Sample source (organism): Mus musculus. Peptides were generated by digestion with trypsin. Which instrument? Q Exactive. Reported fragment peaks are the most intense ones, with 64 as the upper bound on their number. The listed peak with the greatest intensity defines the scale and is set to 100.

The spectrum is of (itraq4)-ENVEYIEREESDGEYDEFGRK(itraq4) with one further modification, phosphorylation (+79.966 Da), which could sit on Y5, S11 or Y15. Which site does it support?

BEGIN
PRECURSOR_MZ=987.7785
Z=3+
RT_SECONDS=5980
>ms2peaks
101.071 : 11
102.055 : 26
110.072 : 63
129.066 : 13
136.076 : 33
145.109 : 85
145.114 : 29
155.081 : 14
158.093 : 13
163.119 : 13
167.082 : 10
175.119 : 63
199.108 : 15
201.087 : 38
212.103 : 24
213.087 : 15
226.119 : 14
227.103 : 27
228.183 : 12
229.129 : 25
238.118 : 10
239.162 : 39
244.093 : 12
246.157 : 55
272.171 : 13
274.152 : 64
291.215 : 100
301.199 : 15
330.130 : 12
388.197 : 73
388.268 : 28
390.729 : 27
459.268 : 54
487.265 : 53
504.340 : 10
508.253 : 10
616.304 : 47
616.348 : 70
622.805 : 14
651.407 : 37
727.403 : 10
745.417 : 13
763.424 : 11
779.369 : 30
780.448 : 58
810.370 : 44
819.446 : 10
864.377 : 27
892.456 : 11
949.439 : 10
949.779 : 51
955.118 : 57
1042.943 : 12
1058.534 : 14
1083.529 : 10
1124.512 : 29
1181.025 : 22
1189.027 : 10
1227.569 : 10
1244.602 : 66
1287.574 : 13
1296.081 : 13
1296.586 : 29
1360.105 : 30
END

It is S11, and not Y15, that fits y9 2+ at 622.805, y7 at 1058.534 and y9 at 1244.602. Judged by b5 at 779.369 and b6 at 892.456, the fit is to S11 and not to Y5. It is on S11, making the peptide (itraq4)-ENVEYIEREES(ph)DGEYDEFGRK(itraq4).

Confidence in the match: 99%
Ion assignments: 102.055 -> imm. E; 136.076 -> imm. Y; 145.109 -> intact tag; 246.157 -> a1; 274.152 -> b1; 291.215 -> y1; 388.197 -> b2; 390.729 -> y5 2+; 459.268 -> a3; 487.265 -> b3; 504.340 -> y3; 616.304 -> b4; 622.805 -> y9 2+; 651.407 -> y4; 763.424 -> y5-NH3; 779.369 -> b5; 780.448 -> y5; 810.370 -> b12-H3PO4 2+; 892.456 -> b6; 955.118 -> parent-H3PO4 3+; 1058.534 -> y7; 1124.512 -> y17-H3PO4 2+; 1189.027 -> y18-H3PO4 2+; 1227.569 -> y9-NH3; 1244.602 -> y9; 1287.574 -> y19 2+